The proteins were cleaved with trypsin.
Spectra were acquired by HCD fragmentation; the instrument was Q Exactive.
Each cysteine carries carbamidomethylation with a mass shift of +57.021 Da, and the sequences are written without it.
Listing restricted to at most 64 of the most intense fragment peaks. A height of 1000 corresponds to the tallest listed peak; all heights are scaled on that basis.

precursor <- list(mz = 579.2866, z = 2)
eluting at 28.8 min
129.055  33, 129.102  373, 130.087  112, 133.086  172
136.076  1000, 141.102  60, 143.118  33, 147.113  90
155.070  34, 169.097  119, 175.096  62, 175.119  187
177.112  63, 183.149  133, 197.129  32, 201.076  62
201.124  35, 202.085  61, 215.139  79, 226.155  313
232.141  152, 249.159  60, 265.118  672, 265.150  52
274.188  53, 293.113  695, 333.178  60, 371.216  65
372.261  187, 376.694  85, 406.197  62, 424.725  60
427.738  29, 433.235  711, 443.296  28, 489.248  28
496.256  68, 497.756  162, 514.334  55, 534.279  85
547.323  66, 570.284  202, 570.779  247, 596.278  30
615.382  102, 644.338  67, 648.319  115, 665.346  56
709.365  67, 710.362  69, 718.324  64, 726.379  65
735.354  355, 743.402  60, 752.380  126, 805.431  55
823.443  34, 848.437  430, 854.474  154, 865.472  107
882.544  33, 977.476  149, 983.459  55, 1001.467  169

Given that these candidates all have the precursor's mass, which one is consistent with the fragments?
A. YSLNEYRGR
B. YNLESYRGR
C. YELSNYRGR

C: YELSNYRGR.

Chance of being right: 0.99
Annotated peaks: {"136.076": "immonium Y", "433.235": "y7²⁺", "293.113": "b2", "265.118": "a2", "848.437": "y7-NH3", "735.354": "y6-NH3", "570.779": "precursor-NH3²⁺", "570.284": "precursor-H2O²⁺", "175.119": "y1", "497.756": "y8²⁺", "232.141": "y2", "977.476": "y8-NH3", "752.380": "y6", "648.319": "y5-NH3", "865.472": "y7", "534.279": "y4-NH3", "376.694": "y6²⁺", "371.216": "y3-NH3", "406.197": "b3", "333.178": "y5²⁺", "424.725": "y7-NH3²⁺", "665.346": "y5", "983.459": "b8", "201.124": "internal LS", "489.248": "y8-NH3²⁺"}